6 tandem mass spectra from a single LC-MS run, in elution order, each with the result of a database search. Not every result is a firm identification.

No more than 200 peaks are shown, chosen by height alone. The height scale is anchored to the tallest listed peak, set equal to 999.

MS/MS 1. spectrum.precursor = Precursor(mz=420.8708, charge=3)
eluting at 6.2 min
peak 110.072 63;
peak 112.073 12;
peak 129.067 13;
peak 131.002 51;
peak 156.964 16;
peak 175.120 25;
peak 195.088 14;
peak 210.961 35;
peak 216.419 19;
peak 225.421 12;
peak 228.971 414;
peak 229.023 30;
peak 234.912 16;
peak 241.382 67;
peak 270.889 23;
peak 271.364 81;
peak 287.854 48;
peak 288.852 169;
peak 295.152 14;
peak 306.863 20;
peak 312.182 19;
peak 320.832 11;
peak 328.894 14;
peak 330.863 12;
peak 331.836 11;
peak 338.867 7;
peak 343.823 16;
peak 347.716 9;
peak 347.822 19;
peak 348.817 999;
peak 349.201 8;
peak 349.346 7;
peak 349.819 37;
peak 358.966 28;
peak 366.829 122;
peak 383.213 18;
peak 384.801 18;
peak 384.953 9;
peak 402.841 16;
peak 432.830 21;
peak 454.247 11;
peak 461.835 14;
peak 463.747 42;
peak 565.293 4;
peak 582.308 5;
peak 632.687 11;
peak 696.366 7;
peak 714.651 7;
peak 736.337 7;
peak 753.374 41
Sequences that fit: not identified

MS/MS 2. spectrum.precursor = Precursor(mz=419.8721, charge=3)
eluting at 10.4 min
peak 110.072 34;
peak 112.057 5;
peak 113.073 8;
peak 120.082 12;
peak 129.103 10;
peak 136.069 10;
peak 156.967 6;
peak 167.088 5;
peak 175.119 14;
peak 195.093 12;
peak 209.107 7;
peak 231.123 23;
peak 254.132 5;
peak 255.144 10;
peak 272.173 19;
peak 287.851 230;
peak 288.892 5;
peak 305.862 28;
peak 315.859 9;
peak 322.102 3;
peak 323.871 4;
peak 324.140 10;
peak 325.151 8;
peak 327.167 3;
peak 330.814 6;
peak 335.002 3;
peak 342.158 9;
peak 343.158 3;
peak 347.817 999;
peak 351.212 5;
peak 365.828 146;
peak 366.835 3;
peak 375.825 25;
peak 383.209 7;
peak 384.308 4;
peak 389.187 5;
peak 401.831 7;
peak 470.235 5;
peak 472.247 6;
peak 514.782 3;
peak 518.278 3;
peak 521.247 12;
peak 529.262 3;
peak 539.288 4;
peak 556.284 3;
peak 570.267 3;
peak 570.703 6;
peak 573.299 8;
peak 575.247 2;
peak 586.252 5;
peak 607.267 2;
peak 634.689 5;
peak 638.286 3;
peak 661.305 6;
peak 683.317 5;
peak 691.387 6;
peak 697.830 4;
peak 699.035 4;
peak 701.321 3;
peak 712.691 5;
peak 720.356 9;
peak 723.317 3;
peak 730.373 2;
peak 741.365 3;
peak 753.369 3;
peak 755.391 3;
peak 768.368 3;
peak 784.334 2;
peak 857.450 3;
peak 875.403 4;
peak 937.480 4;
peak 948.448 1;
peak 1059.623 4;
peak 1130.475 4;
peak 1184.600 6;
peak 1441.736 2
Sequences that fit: none found

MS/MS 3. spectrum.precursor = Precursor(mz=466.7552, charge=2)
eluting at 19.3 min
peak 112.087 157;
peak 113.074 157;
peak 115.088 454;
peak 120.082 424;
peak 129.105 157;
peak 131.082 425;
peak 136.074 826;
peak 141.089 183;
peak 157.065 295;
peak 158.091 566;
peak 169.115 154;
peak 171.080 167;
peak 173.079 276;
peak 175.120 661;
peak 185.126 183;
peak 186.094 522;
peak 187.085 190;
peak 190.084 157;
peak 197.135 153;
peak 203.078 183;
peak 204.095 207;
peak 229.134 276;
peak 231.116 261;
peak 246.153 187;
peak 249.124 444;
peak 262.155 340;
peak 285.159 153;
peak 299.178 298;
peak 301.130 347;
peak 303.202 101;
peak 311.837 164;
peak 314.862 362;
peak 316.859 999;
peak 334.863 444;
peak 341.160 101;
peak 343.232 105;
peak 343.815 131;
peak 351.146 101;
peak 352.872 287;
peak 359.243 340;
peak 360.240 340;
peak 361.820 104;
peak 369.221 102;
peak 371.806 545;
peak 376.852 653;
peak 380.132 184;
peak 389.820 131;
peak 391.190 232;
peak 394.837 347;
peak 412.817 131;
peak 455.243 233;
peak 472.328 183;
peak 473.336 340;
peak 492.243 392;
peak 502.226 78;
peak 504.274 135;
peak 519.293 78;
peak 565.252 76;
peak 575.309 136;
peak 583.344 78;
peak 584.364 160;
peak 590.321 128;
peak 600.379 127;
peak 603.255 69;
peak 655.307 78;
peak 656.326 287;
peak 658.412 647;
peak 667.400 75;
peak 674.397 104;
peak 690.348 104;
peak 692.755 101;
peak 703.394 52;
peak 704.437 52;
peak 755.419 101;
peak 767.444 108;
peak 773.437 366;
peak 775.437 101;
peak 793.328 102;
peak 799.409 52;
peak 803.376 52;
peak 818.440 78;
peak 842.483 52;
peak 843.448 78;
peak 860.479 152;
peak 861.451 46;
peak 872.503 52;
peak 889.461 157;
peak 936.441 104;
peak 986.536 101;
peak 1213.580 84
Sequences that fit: unassigned

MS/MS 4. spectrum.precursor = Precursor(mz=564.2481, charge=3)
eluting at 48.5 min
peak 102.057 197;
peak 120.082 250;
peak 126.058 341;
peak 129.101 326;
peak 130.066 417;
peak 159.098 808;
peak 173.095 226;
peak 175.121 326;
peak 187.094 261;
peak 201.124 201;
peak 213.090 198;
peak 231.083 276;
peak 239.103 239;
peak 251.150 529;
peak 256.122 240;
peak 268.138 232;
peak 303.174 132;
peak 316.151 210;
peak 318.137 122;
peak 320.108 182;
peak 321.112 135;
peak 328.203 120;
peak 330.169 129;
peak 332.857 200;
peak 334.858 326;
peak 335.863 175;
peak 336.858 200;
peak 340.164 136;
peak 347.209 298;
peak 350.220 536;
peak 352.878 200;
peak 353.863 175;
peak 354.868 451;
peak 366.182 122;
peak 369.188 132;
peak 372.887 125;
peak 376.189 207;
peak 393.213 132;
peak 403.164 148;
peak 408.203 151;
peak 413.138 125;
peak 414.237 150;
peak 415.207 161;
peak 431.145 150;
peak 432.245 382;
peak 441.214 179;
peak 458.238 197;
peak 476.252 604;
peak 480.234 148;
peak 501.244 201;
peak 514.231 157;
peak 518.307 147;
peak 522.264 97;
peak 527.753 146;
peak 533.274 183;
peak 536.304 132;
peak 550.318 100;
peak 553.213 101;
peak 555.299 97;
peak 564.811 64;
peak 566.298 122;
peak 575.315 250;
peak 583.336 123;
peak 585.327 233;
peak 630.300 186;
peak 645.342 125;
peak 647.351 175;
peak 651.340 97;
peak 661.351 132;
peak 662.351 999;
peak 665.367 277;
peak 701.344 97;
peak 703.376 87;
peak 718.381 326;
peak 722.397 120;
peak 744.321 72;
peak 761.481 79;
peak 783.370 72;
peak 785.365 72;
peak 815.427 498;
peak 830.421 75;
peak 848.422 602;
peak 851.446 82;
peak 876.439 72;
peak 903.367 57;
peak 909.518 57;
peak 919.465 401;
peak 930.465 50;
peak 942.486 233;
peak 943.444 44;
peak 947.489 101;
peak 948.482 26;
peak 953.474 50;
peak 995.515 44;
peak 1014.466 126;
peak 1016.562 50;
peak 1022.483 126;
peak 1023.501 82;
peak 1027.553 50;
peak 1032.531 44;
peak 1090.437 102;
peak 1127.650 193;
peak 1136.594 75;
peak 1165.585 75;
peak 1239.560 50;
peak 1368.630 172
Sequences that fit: not identified

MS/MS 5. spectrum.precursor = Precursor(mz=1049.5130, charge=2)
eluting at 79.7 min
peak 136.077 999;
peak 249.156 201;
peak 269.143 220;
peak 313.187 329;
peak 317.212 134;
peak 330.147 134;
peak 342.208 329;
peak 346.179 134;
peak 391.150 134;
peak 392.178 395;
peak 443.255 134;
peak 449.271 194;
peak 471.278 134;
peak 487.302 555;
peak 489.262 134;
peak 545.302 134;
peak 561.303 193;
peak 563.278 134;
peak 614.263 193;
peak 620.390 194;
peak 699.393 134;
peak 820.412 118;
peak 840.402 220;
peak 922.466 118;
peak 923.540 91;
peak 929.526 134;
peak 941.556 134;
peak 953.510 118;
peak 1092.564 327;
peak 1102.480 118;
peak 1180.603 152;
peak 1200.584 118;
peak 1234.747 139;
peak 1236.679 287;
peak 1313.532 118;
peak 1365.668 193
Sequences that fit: {"LDYLLDEGSFIETDQLAR": "about even"}
Fragment assignments: 136.08 = imm. Y; 313.19 = internal-QLA; 342.21 = y3-NH3; 392.18 = b3; 487.30 = y4; 1092.56 = y9; 1365.67 = y12

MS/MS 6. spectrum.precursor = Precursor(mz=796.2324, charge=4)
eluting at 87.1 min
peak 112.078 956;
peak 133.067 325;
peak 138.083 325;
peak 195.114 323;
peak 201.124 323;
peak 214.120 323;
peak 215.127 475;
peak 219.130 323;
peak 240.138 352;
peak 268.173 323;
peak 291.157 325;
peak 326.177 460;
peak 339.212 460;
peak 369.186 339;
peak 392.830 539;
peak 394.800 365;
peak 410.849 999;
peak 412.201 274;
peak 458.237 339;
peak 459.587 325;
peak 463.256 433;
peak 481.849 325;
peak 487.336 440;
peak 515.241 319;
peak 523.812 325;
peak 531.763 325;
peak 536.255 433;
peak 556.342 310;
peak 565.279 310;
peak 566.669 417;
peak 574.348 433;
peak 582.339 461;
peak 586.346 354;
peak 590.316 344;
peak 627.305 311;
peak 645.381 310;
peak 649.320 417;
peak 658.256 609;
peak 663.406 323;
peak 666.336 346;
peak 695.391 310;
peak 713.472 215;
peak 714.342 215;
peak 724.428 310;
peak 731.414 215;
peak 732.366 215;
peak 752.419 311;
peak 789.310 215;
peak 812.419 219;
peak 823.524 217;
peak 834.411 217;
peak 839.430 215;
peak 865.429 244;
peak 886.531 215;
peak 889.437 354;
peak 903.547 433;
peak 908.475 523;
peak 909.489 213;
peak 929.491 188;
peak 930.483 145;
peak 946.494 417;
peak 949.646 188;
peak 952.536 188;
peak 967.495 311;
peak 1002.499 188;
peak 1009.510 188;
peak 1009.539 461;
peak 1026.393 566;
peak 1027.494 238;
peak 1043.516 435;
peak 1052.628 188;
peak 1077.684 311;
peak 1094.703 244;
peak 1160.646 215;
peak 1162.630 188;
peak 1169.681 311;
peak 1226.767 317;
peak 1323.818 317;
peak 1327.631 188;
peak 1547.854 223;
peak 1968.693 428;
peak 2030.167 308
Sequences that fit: unknown

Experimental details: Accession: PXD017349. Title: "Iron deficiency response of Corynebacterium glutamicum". This sample is of Corynebacterium glutamicum ATCC 13032 origin. Sample details: strain: ATCC 13032; genotype: wild type; material: cells; medium: glucose minimal medium; time: late exponential phase; treatment: regular iron; dose: 36 µM iron. Enzyme: trypsin. Which instrument? TripleTOF 6600.